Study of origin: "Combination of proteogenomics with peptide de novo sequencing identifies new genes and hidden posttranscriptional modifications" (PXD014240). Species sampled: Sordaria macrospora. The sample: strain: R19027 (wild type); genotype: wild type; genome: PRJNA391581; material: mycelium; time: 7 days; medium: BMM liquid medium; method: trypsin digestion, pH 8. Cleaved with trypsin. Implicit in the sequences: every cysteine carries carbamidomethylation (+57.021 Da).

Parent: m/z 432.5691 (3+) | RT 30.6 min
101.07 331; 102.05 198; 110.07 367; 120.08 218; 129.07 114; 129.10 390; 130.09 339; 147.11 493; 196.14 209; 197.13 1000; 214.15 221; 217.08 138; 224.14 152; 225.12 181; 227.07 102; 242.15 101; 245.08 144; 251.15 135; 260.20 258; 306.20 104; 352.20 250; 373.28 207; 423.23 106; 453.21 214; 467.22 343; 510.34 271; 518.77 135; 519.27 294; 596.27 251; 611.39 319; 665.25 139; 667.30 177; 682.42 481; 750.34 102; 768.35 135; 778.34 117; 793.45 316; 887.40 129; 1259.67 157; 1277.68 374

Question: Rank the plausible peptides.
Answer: QLQDEATHILK (99%)

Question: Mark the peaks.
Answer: 147.11 (y1), 682.42 (y6), 129.10 (y1-H2O), 110.07 (imm H), 467.22 (b4-H2O), 130.09 (y1-NH3), 101.07 (a1), 611.39 (y5), 793.45 (y7-H2O), 519.27 (y9-NH3++), 510.34 (y4), 260.20 (y2), 596.27 (b5-H2O), 352.20 (b3-H2O), 214.15 (a2), 453.21 (b8-H2O++), 373.28 (y3), 102.05 (imm E), 225.12 (b2-NH3), 667.30 (b6-H2O), 224.14 (b2-H2O), 245.08 (internal DE), 217.08 (internal DE-CO), 518.77 (y9-H2O++), 251.15 (internal HI), 768.35 (b7-H2O), 423.23 (internal ATHI), 306.20 (y5++), 227.07 (internal DE-H2O), 242.15 (b2)